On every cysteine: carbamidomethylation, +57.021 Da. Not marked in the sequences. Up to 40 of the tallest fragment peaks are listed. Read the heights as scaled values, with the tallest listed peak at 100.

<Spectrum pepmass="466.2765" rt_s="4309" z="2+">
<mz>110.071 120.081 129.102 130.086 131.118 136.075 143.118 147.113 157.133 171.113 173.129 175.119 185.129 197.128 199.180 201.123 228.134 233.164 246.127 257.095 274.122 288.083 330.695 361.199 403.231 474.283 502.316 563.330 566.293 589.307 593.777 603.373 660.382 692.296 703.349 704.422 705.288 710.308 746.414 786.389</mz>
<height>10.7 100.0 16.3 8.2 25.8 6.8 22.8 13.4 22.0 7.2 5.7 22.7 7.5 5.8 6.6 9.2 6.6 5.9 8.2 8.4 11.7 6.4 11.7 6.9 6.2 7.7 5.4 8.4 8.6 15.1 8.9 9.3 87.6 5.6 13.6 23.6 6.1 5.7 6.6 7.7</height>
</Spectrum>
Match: GGLTTILEK [0.90]
Mods: none | Precursor mass error: -0.2 ppm | Explained intensity: 14% | Cleavages seen: 4 of 8 | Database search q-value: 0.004 | Neutral mass: 930.538 Da
Assignments:
147.113 y1
502.316 y4
603.373 y5
704.422 y6
228.134 b3
129.102 y1-H2O
130.086 y1-NH3

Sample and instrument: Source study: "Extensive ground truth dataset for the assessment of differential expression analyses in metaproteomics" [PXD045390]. The peptides come from proteins digested with trypsin. Fragmentation: HCD; instrument: Orbitrap Exploris 480.